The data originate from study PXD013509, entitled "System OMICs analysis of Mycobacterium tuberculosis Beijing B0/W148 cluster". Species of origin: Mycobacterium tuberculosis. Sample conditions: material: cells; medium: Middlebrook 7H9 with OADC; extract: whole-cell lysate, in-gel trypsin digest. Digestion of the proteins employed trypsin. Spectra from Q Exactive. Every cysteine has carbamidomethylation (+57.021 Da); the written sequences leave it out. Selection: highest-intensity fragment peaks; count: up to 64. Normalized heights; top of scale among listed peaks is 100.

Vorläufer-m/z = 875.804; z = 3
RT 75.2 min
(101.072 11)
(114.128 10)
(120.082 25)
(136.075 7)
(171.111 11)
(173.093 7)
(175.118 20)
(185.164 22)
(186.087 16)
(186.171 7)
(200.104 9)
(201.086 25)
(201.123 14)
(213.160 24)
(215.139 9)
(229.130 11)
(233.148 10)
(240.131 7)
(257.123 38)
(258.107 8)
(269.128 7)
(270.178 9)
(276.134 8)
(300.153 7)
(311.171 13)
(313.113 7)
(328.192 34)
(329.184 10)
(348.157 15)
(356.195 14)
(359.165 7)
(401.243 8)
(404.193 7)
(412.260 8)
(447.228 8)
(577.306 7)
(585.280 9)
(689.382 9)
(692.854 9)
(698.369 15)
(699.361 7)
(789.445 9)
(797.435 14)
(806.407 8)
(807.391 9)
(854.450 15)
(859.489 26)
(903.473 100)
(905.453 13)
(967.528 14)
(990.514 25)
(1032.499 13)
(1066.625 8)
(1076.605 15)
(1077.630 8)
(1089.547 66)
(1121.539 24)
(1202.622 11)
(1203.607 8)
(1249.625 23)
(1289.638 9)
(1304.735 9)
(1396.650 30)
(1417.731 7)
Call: LVDIGEAVGIVAAQSIGEPGTQLTMR
Probability: 99%
Modifications: none | Chemical formula: C113H193N31O38S | Share of listed intensity explained: 43% | Bond coverage: 15 of 25
Assignments:
(101.072 11) Imm-Q
(114.128 10) unknown
(120.082 25) unknown
(136.075 7) unknown
(171.111 11) unknown
(173.093 7) unknown
(175.118 20) y1
(185.164 22) a2
(186.087 16) unknown
(186.171 7) unknown
(200.104 9) unknown
(201.086 25) unknown
(201.123 14) unknown
(213.160 24) b2
(215.139 9) unknown
(229.130 11) unknown
(233.148 10) unknown
(240.131 7) unknown
(257.123 38) unknown
(258.107 8) internal GEA
(269.128 7) unknown
(270.178 9) internal VGI
(276.134 8) unknown
(300.153 7) internal IGE
(311.171 13) unknown
(313.113 7) unknown
(328.192 34) b3
(329.184 10) unknown
(348.157 15) unknown
(356.195 14) unknown
(359.165 7) unknown
(401.243 8) unknown
(404.193 7) unknown
(412.260 8) unknown
(447.228 8) unknown
(577.306 7) unknown
(585.280 9) unknown
(689.382 9) unknown
(692.854 9) unknown
(698.369 15) b7
(699.361 7) unknown
(789.445 9) unknown
(797.435 14) b8
(806.407 8) y7
(807.391 9) unknown
(854.450 15) b9
(859.489 26) unknown
(903.473 100) y8
(905.453 13) unknown
(967.528 14) b10
(990.514 25) unknown
(1032.499 13) y9
(1066.625 8) b11
(1076.605 15) unknown
(1077.630 8) unknown
(1089.547 66) y10
(1121.539 24) unknown
(1202.622 11) y11
(1203.607 8) unknown
(1249.625 23) unknown
(1289.638 9) y12
(1304.735 9) unknown
(1396.650 30) unknown
(1417.731 7) y13